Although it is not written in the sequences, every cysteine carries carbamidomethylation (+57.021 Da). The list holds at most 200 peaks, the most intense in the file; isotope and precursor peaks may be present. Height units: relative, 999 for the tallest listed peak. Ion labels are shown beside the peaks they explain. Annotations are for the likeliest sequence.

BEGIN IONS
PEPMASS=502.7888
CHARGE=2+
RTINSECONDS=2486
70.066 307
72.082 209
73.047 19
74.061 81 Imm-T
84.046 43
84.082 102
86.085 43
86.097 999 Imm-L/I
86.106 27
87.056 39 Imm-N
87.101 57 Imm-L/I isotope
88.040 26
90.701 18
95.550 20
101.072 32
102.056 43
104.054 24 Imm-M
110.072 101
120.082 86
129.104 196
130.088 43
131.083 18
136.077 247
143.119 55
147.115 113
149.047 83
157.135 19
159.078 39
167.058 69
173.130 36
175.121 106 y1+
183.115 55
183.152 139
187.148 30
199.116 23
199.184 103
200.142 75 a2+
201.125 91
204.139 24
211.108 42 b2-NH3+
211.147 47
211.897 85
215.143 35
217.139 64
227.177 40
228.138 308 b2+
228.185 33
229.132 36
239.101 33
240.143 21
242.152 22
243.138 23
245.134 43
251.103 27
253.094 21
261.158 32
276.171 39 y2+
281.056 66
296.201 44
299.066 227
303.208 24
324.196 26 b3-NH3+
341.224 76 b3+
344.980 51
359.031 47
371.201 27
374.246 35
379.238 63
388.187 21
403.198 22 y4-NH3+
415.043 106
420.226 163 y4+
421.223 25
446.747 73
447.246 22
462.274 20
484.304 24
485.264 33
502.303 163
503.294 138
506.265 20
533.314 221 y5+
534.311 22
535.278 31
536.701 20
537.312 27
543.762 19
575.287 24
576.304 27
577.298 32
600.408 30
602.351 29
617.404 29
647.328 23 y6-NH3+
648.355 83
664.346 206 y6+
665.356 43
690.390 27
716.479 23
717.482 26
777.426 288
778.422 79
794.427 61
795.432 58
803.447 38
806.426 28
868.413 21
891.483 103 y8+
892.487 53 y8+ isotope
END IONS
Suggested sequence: INLMIGSTR (near certain, 99%)
PTMs: none
Molecular formula: C42H77N13O13S
Mass error: +14.5 ppm
Intensity explained: 33%
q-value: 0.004
Precursor neutral mass: 1003.563 Da
Cleavage: one end was not made by the enzyme
Residues whose order the peaks leave open: G6-S7

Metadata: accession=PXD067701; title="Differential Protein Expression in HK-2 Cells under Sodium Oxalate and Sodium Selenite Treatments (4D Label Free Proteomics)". The sample is from Homo sapiens. Sample details: strain: HK-2; material: cells; treatment: sodium oxalate. Enzyme used for proteolysis: trypsin. Fragmentation was carried out by HCD, with Q Exactive as the instrument.